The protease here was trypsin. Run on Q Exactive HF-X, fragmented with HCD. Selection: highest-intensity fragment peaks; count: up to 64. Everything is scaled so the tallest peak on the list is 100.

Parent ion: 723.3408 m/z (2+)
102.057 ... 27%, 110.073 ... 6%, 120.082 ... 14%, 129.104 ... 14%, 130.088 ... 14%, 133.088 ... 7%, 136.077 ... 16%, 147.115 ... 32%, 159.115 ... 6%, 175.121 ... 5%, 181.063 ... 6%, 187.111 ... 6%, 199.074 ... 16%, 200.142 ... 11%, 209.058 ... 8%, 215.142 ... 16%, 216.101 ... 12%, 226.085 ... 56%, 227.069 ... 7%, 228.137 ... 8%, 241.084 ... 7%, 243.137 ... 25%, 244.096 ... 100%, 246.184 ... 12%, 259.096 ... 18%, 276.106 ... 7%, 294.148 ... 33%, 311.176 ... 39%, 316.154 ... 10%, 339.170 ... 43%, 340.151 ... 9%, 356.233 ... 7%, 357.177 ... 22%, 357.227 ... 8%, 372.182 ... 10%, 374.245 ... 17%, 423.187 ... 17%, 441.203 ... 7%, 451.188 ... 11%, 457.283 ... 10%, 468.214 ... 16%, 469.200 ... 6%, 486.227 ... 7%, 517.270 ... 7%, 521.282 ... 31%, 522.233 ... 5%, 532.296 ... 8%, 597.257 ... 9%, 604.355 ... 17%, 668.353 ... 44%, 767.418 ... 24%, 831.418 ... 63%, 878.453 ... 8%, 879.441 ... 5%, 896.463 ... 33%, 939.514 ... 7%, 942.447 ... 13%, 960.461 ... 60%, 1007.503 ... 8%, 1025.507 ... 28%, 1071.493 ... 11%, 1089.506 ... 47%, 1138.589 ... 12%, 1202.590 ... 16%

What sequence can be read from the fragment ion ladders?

Precursor m/z 723.3408, charge 2+, neutral mass 1444.667 Da.

The y series is read from the C-terminus and starts from water plus a proton (19.018):
y1 147.115: +128.097 = K
y2 246.184: +99.069 = V
y3 374.245: +128.061 = Q
y4 521.282: +147.037 = M(+15.99)
y5 668.353: +147.071 = F
y6 831.418: +163.065 = Y
y7 960.461: +129.043 = E
y8 1089.506: +129.045 = E
y9 1202.590: +113.084 = L/I
MH+ minus the last y ion: 243.08 = a gap that may be D + Q, or E + N, or G + W (this step gives no order)

Here is the b series, read from the N-terminus and starting from a proton (1.007):
b2 244.096: +243.089 = a gap that may be D + Q, or E + N, or G + W (this step gives no order)
b3 357.177: +113.081 = L/I
b4 486.227: +129.050 = E

These steps get as far as [gap 243.089]LEEYFM[Oxidation]QVK, leaving the gaps open. Any L could be I.

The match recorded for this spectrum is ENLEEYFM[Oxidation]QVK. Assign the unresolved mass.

Gap 243.089 -> EN (243.086)
Peptide mass: 1444.654 Da (calculated).

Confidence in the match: 99%
Matched peaks: a1 (102.057), imm(F) (120.082), y1-H2O (129.104), y1-NH3 (130.088), imm(Y) (136.077), y1 (147.115), int. NL-CO (200.142), int. LE-CO (215.142), a2 (216.101), b2-H2O (226.085), b2-NH3 (227.069), int. NL (228.137), int. EE-H2O (241.084), int. LE (243.137), b2 (244.096), y2 (246.184), int. EE (259.096), int. M[Oxidation]Q (276.106), b3-H2O (339.170), b3-NH3 (340.151), y3-H2O (356.233), b3 (357.177), int. LEE (372.182), y3 (374.245), y4-CH4SO (457.283), b4-H2O (468.214), b4-NH3 (469.200), b4 (486.227), y4 (521.282), b5-H2O (597.257), y5-CH4SO (604.355), y5 (668.353), y6-CH4SO (767.418), y6 (831.418), y7-CH4SO (896.463), y7-H2O (942.447), y7 (960.461), y8-CH4SO (1025.507), y8-H2O (1071.493), y8 (1089.506), y9-CH4SO (1138.589), y9 (1202.590)